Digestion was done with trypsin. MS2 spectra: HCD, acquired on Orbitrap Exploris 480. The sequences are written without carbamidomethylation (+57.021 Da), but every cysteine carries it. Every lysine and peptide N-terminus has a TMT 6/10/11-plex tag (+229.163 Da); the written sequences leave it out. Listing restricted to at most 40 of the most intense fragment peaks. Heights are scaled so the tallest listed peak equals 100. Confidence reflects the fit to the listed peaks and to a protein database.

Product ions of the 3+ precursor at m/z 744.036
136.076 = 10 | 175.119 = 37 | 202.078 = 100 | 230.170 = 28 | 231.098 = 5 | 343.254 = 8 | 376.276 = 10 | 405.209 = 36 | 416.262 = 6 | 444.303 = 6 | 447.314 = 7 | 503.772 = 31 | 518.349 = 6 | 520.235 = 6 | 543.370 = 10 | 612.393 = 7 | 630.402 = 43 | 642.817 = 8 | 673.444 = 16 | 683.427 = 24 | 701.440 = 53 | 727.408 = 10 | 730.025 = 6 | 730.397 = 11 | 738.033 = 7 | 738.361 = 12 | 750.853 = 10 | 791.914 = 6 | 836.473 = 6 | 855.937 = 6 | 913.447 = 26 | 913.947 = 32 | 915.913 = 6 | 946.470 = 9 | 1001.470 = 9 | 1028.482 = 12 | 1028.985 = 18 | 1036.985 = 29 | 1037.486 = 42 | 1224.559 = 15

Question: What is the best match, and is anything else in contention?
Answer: GLSNESEYDKEDTER (very strong, 99%)

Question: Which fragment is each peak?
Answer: 175.119: y1 | 405.209: y3 | 520.235: y4 | 503.772: y6(2+) | 642.817: y8(2+) | 750.853: y10(2+) | 915.913: y13(2+) | 730.397: b5 | 946.470: b7 | 1224.559: b9 | 855.937: b11(2+) | 913.447: b12(2+) | 738.033: precursor-18(3+) | 738.361: precursor-17(3+) | 136.076: imm. Y | 230.170: intact tag | 913.947: b12(2+) isotope

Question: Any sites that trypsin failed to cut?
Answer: It contains 1, located after K10.